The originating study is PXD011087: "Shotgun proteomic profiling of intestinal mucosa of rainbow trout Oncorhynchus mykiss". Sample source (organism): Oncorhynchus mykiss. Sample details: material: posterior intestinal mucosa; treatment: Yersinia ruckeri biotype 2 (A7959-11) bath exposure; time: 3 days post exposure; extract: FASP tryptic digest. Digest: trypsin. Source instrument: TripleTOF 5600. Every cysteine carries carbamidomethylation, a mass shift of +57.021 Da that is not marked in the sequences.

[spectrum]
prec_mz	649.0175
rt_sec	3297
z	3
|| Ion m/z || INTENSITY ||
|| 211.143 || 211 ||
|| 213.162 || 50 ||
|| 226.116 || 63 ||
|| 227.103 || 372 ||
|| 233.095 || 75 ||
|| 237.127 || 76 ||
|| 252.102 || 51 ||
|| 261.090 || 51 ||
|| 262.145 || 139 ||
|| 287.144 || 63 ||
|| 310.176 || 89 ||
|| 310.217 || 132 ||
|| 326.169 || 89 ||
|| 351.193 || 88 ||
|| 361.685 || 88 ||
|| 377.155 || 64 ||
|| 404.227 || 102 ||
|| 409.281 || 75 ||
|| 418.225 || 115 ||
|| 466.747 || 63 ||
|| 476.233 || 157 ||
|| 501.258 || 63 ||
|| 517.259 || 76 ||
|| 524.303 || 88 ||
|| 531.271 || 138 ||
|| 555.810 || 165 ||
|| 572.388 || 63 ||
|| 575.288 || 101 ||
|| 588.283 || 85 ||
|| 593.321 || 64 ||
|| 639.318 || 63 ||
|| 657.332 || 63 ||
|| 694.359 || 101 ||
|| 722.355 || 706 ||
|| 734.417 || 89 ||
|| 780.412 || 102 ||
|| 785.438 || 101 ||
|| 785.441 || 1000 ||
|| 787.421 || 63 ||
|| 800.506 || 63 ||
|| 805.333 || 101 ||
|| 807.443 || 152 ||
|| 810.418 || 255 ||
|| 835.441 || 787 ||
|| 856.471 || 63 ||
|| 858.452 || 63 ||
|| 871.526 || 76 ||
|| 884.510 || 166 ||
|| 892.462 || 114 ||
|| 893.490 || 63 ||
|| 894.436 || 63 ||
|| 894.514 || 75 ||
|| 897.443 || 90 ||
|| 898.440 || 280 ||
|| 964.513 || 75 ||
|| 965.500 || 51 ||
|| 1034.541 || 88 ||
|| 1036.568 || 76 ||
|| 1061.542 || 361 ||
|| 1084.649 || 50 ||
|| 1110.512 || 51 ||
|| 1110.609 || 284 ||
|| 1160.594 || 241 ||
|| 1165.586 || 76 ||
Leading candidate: GHRIEEIPEVPLVVDDK
Conf.: very high
Monoisotopic mass: 1944.0316 Da
Error: -0.5 ppm
Intensity explained: 62%
Backbone bonds with an ion: 9 of 16
Marked peaks:
211.143 internal-IP
213.162 internal-LV
227.103 internal-PE
262.145 y2
326.169 internal-PEV
351.193 b3
361.685 b6(2+)
409.281 internal-VPLV
418.225 b7(2+)
466.747 b8(2+)
476.233 y4
531.271 b9(2+)
555.810 y10(2+)
593.321 b5
694.359 a6
722.355 b6
785.441 y7
807.443 a7
835.441 b7
884.510 y8
1061.542 b9
1110.609 y10
1160.594 b10